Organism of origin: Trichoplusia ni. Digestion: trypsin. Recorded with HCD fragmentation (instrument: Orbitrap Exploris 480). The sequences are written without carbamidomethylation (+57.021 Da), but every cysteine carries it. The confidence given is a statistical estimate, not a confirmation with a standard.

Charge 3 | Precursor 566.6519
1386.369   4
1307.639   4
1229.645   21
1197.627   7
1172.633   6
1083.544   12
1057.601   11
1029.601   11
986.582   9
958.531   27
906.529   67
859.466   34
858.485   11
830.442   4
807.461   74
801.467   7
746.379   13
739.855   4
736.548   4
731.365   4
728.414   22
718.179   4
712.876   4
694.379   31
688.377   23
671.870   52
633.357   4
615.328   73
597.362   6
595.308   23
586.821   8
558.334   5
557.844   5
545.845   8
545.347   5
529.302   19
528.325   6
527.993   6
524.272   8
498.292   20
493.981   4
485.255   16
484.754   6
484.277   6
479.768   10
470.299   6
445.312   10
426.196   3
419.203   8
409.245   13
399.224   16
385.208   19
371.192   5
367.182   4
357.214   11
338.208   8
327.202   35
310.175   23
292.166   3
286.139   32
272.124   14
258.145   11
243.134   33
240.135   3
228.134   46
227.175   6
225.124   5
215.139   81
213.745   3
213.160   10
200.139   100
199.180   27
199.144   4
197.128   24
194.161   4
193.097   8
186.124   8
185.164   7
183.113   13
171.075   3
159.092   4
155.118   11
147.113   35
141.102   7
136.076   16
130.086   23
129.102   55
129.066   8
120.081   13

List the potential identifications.
EIIIGDVVLERNAEK - 99%

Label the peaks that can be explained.
129.102 [y1-H2O], 130.086 [y1-NH3], 147.113 [y1], 215.139 [a2], 225.124 [b2-H2O], 243.134 [b2], 258.145 [y2-H2O], 272.124 [int GDV], 286.139 [int IGD], 338.208 [b3-H2O], 371.192 [int GDVV], 385.208 [int IGDV], 399.224 [int IIGD], 479.768 [y8++], 529.302 [y9++], 586.821 [y10++], 615.328 [y11++], 671.870 [y12++], 728.414 [y13++], 746.379 [y6], 859.466 [y7], 958.531 [y8], 1057.601 [y9], 1172.633 [y10], 1229.645 [y11]